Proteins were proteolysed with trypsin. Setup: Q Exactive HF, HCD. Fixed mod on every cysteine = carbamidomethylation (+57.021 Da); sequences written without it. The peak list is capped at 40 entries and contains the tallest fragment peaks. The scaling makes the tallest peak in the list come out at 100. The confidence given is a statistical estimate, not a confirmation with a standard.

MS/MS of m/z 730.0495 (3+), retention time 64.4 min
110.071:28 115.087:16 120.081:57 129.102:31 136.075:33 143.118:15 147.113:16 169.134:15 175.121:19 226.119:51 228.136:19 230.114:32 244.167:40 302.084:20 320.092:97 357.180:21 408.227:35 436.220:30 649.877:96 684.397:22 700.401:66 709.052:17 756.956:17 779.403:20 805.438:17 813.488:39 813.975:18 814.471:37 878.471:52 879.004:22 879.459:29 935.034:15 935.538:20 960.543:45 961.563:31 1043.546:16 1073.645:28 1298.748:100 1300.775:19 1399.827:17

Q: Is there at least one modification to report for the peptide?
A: Yes, oxidation on M3.

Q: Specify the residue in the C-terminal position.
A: Lysine (K)

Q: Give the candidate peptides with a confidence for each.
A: DGM[Oxidation]LENLTPQLFLDVNKPK
Confidence: secure

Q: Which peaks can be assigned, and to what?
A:
1298.748 → y11
320.092 → b3
649.877 → y11++
700.401 → y6
120.081 → Imm-F
226.119 → PQ internal
960.543 → y8
244.167 → y2
813.488 → y7
129.102 → y1-H2O
1073.645 → y9
357.180 → LEN internal
302.084 → b3-H2O
935.538 → y16++ iso1
228.136 → NL internal
813.975 → y14++
756.956 → y13++
147.113 → y1
935.034 → y16++

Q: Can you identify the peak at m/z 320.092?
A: Ion: b3. m/z: 320.092. Corresponds to the first 3 residues (DGM), charge 1+.

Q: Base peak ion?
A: m/z 1298.748 represents y11, namely the last 11 residues (PQLFLDVNKPK), charge 1+.